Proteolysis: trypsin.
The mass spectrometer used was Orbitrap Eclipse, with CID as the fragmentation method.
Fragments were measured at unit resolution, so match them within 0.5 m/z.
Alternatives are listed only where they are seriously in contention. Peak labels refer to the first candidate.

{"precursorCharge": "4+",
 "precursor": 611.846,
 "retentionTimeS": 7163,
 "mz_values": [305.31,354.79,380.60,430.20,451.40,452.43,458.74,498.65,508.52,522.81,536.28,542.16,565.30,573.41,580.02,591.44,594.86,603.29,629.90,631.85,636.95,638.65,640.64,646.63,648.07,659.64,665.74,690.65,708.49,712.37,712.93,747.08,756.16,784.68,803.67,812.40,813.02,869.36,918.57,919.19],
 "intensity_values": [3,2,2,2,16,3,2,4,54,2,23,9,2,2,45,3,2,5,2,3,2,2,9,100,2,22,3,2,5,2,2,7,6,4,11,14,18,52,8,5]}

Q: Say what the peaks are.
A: [(451.40, "y1"), (508.52, "y2"), (305.31, "y3²⁺"), (708.49, "y4"), (646.63, "b3"), (573.41, "b8²⁺"), (712.37, "b10²⁺"), (812.40, "b12²⁺"), (869.36, "b13²⁺"), (918.57, "b14²⁺"), (591.44, "y3-H2O"), (784.68, "y12-H2O²⁺"), (629.90, "b9-H2O²⁺"), (747.08, "b11-H2O²⁺"), (803.67, "y5-H2O or b12-H2O²⁺"), (452.43, "y1+i")]

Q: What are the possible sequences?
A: [TMTpro]-HGFNVGQTMFSLLVTGK[TMTpro], 99%

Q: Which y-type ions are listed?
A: y1, y2, y3 and y4.

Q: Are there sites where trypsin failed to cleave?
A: No missed cleavages.